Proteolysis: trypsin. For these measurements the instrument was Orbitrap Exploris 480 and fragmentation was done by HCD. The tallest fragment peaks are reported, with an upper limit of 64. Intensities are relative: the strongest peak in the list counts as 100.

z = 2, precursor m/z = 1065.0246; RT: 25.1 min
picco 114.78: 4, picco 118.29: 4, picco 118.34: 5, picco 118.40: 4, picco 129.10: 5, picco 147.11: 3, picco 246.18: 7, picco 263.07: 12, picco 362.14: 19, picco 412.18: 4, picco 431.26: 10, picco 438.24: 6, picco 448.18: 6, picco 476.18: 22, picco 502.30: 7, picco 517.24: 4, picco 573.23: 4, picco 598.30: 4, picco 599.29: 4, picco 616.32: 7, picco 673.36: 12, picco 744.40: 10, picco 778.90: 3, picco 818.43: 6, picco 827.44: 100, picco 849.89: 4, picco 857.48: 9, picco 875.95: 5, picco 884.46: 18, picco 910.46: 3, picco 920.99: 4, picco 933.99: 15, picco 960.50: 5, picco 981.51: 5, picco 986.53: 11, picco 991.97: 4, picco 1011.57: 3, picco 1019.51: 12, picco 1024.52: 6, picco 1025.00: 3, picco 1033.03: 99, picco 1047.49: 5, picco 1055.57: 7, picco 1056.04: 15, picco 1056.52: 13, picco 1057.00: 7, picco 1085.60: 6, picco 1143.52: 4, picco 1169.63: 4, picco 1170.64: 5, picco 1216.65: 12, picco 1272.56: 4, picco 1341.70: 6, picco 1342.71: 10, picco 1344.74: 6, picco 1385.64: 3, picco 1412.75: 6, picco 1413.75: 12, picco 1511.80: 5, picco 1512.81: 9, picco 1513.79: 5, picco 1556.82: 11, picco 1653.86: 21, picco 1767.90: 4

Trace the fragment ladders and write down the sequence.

The 2+ precursor ion, m/z 1065.0246, has neutral mass 2128.035 Da.

y ions, from the C-terminus, starting at water plus a proton (19.018):
y1 147.11: +128.09 = K
y2 246.18: +99.07 = V
y4 431.26: +185.08 = a gap (could be A + N, or G + Q, in either order)
y5 502.30: +71.04 = A
y7 673.36: +171.06 = a gap (could be G + N, in either order)
y8 744.40: +71.04 = A
y9 857.48: +113.08 = L/I
y10 986.53: +129.05 = E
y11 1085.60: +99.07 = V
y12 1216.65: +131.05 = M
y13 1344.74: +128.09 = K
y15 1556.82: +212.08 = a gap (could be D + P, in either order)
y16 1653.86: +97.04 = P
y17 1767.90: +114.04 = N
Last y ion to MH+: 361.14 = a gap, not read here

Start at 1.007 (a proton) and follow the b series from the N-terminus:
b2 263.07: +262.06 = a gap (could be D + M(+15.99), or M + M, in either order)
b3 362.14: +99.07 = V
b4 476.18: +114.04 = N
b5 573.23: +97.05 = P
b ion 1143.52: +570.29 = a gap, not read here
b ion 1272.56: +129.04 = E
b ion 1385.64: +113.08 = L/I

Result: [262.06]VNP[212.08]KMVELA[171.06]A[185.08]VK, incomplete where a mass is shown. I and L are not distinguished.

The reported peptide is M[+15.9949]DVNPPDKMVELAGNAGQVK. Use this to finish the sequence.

262.06: M[+15.9949]D, 262.062 by calculation
212.08: PD, 212.080 by calculation
171.06: GN, 171.064 by calculation
185.08: GQ, 185.080 by calculation
The whole peptide comes to 2128.029 Da, against 2128.035 measured.

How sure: very strong
Fragment matches: y1-H2O (129.10); y1 (147.11); y2 (246.18); b2 (263.07); b3 (362.14); b4-CH4SO (412.18); y4 (431.26); int. PPDK (438.24); a4 (448.18); b4 (476.18); y5 (502.30); b5 (573.23); y7 (673.36); y8 (744.40); y15^2 (778.90); y16-H2O^2 (818.43); y16^2 (827.44); b16^2 (849.89); y9 (857.48); y17-NH3^2 (875.95); y17^2 (884.46); y18^2 (933.99); y10 (986.53); b19^2 (991.97); precursor-CH4SO^2 (1033.03); precursor-NH3^2 (1056.52); y11 (1085.60); b10 (1143.52); y12 (1216.65); b11 (1272.56); y13 (1344.74); b12 (1385.64); y15 (1556.82); y16 (1653.86); y17 (1767.90)